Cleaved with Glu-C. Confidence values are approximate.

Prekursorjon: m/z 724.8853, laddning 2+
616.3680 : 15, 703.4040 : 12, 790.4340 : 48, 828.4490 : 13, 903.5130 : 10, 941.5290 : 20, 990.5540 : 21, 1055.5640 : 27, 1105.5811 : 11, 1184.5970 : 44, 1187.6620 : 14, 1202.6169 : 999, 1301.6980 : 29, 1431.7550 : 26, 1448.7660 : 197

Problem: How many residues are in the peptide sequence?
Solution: Number of residues: 13.

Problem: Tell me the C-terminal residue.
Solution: E, glutamate.

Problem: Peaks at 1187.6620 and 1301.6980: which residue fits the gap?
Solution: A gap of 114.0360 fits asparagine (N), residue mass 114.0429.

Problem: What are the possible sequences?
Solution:
- FVPDSLSSKILNE (99%)

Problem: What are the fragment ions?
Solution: 616.37 (y5), 703.40 (y6), 790.43 (y7), 903.51 (y8), 990.55 (y9), 1105.58 (y10), 1184.60 (y11-H2O), 1187.66 (b11), 1202.62 (y11), 1301.70 (b12), 1448.77 (p)

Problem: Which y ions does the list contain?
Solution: y5, y6, y7, y8, y9, y10 and y11.

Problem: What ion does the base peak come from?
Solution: m/z 1202.6169 is labelled y11, which refers to the last 11 residues (PDSLSSKILNE), charge 1+.

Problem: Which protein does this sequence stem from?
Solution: Uncharacterized protein byn-1 (byn-1, Q20932), residues 51 to 63.

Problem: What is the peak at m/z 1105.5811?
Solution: m/z 1105.5811: y10, the last 10 residues (DSLSSKILNE), charge 1+.